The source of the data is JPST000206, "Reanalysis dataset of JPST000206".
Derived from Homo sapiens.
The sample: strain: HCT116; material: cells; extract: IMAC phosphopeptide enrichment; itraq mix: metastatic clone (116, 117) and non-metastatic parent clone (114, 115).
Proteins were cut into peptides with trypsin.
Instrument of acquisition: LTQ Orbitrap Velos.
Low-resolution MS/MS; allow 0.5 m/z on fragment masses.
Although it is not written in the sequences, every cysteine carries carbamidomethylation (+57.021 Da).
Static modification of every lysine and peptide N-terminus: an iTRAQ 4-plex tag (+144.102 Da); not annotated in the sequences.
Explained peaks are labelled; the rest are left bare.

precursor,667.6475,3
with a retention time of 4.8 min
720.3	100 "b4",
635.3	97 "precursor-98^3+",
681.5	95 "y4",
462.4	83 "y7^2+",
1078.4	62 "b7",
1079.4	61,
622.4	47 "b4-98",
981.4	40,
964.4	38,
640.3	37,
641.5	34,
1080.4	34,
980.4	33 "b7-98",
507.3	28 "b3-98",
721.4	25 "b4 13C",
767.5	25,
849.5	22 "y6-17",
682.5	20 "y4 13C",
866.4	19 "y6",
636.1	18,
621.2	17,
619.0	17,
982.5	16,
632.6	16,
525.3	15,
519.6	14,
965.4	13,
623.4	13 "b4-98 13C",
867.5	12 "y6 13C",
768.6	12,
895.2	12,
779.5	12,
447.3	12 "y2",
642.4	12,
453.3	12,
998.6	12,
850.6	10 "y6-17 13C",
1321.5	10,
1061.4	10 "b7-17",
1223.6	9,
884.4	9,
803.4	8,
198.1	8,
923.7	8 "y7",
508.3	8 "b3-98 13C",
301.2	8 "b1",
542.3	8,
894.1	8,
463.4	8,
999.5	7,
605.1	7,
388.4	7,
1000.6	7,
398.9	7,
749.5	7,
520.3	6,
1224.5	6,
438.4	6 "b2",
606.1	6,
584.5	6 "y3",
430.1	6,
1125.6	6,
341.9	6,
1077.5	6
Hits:
- RHS(ph)DENDGGQPHKR - 99%
Precursor mass error: -0.5 ppm | Backbone bonds with an ion: 8 of 13 | Stretches of unproven order: S3-D4, E5-D7, G9-Q10, K13-R14